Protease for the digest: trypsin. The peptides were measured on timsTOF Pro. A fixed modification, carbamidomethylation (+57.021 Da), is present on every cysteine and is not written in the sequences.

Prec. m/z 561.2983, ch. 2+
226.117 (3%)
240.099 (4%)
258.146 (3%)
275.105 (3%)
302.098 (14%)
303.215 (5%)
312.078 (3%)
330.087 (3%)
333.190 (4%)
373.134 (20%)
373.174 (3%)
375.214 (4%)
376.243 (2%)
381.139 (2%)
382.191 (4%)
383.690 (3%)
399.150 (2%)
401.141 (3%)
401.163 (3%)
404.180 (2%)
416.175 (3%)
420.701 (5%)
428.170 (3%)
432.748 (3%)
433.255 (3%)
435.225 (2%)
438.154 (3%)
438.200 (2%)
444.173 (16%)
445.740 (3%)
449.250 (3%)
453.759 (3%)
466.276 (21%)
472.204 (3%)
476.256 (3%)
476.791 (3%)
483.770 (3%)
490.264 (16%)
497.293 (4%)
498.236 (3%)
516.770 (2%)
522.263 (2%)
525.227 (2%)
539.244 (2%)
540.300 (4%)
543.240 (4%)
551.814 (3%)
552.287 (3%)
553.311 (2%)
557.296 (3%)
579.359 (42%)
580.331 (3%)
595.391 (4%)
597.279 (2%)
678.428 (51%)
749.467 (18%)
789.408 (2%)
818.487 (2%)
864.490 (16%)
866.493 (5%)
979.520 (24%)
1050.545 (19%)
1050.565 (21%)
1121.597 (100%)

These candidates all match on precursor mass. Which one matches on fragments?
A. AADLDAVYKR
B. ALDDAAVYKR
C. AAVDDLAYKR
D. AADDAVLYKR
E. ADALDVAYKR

Option D: AADDAVLYKR. Counting the matched b and y ions gives 7 for A, 3 for B, 6 for C, 13 for D and 5 for E.

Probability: 0.99
Peak annotations:
m/z 240.10: b3-H2O
m/z 302.10: internal ADD
m/z 303.22: y2
m/z 373.13: b4
m/z 416.18: a5
m/z 432.75: y7²⁺
m/z 444.17: b5
m/z 449.25: y3-NH3
m/z 466.28: y3
m/z 490.26: y8²⁺
m/z 525.23: b6-H2O
m/z 543.24: b6
m/z 579.36: y4
m/z 678.43: y5
m/z 749.47: y6
m/z 864.49: y7
m/z 979.52: y8
m/z 1050.57: y9
m/z 1121.60: precursor